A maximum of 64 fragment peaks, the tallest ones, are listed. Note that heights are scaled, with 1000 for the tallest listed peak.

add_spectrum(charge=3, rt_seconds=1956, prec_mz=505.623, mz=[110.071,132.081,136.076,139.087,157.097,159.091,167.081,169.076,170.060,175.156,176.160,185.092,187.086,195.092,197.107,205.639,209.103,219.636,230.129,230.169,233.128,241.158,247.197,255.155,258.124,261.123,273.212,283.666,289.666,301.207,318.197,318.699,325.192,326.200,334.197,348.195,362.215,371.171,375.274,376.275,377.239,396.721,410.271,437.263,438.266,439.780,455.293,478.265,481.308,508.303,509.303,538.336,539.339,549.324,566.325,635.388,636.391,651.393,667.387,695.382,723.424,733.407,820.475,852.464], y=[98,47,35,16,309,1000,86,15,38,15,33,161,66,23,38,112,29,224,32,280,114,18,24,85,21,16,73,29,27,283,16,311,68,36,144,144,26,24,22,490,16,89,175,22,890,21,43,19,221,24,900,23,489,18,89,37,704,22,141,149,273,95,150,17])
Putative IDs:
#1 (tmt)-AHAWPSPYK(tmt), very high
Intensity explained: 87% | Bond coverage: 8 of 8 | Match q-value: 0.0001 | From protein: Retinoic acid-induced protein 3 (GPRC5A, Q8NFJ5)
Labelled peaks: W immonium at 159.091, b3 at 509.303, b2 at 438.266, y3 at 636.391, y1 at 376.275, y2 at 539.339, y3 2+ at 318.699, int(PS-CO) at 157.097, b1 at 301.207, tag ion at 230.169, y4 at 723.424, b2 2+ at 219.636, a3 at 481.308, a2 at 410.271, int(PS) at 185.092, y5 at 820.475, b4 at 695.382, b4 2+ at 348.195, a4 at 667.387, int(PY-CO) at 233.128, H immonium at 110.071, b5 2+ at 396.721, int(PS-H2O) at 167.081, b3 2+ at 255.155, a1 at 273.212, Y immonium at 136.076, int(AW-CO) at 230.129, int(HA) at 209.103, y4 2+ at 362.215, int(WPS) at 371.171, int(AW) at 258.124, int(PY) at 261.123

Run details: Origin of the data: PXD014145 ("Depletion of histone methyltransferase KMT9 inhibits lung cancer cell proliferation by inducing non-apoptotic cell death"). Biological source: Homo sapiens. Recorded for this sample: strain: A549; material: cells; time: 3 days after transfection; medium: DMEM with 10% fetal calf serum; mixed conditions: siControl and siKMT9alpha knock-down, 4 replicates each. Enzyme used for proteolysis: trypsin. Mass spectrometer Q Exactive, fragmentation HCD.